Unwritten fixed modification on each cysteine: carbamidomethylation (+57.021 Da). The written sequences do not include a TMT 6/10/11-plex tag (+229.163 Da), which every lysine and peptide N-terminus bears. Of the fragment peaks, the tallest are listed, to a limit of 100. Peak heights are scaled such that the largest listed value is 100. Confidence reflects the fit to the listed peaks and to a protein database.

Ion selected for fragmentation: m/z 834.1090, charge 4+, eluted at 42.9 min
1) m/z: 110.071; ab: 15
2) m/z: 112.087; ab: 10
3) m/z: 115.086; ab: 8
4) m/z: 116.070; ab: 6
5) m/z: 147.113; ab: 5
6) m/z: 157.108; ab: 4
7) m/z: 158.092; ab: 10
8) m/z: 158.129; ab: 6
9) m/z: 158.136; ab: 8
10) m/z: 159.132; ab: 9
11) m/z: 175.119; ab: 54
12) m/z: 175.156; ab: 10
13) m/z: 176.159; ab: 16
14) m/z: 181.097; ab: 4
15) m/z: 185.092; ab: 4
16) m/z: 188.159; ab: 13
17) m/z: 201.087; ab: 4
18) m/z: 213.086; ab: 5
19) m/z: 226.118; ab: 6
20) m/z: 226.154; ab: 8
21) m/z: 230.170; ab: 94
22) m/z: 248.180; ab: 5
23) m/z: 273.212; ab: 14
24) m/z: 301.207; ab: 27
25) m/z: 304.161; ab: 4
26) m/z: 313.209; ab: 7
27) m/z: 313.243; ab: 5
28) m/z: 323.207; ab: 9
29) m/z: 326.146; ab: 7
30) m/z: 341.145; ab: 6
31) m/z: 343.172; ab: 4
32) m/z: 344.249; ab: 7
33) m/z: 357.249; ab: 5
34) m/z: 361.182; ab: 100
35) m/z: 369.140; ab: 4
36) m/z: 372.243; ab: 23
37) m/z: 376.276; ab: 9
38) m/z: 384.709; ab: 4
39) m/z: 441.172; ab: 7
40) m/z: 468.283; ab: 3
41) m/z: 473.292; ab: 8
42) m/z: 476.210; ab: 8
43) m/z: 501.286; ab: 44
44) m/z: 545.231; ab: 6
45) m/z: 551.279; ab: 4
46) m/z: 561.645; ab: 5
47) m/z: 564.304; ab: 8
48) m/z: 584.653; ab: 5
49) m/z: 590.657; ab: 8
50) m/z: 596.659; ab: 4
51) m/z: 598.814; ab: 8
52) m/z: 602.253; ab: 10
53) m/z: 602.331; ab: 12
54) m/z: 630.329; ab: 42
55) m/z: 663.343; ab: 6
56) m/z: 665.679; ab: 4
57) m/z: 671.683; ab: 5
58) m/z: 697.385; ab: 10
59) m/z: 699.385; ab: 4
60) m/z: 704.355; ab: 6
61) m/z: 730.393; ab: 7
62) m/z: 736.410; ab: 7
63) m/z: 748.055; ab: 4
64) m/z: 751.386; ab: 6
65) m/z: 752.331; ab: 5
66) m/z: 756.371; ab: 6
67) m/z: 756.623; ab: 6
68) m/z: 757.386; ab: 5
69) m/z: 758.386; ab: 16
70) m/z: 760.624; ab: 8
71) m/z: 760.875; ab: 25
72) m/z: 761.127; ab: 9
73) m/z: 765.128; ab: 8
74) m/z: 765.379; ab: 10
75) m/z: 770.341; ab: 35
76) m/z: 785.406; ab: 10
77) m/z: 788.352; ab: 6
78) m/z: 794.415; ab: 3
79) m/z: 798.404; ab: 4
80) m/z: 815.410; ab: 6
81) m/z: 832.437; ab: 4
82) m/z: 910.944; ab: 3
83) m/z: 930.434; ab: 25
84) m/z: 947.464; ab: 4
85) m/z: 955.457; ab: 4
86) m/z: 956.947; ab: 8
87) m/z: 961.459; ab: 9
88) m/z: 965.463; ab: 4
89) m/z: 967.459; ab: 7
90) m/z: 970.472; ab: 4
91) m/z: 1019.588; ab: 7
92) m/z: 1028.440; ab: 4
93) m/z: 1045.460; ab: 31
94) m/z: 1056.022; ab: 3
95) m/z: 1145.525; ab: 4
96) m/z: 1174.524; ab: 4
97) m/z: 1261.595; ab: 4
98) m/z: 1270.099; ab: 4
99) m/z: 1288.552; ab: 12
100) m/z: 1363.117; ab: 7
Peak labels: [(175.119, "y1 +R"), (304.161, "y2 +E"), (361.182, "y3 +G"), (181.097, "y3^2"), (476.210, "y4 +D"), (301.207, "b1 +A"), (372.243, "b2 +A"), (501.286, "b3 +E"), (630.329, "b4 +E"), (758.386, "b5 +Q"), (815.410, "b6 +G"), (930.434, "b7 +D"), (1045.460, "b8 +D"), (1288.552, "b10 +QD"), (157.108, "y1-18"), (158.092, "y1-17"), (343.172, "y3-18"), (545.231, "y5-98"), (602.253, "y6-98"), (770.341, "y8-98"), (564.304, "y9-98^2"), (1028.440, "b8-17"), (273.212, "a1"), (344.249, "a2"), (473.292, "a3"), (602.331, "a4"), (730.393, "a5"), (201.087, "AE internal"), (226.118, "PAG internal"), (112.087, "imm R-17"), (230.170, "cleaved tag")]
Candidate: AAEEQGDDQDS[Phospho]EKS[Phospho]KPAGS[Phospho]DGER, 95%
Precursor mass error: -0.7 ppm; Intensity explained: 58%; Taxon: Homo sapiens; Observed mass: 3332.407 Da; Order not shown by the fragments: Q9-D10, S11-S19

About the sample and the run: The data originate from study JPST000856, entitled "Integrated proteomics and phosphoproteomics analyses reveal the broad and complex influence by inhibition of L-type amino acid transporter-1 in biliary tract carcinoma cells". The material is from Homo sapiens. The sample was digested using trypsin. For these measurements the instrument was Q Exactive.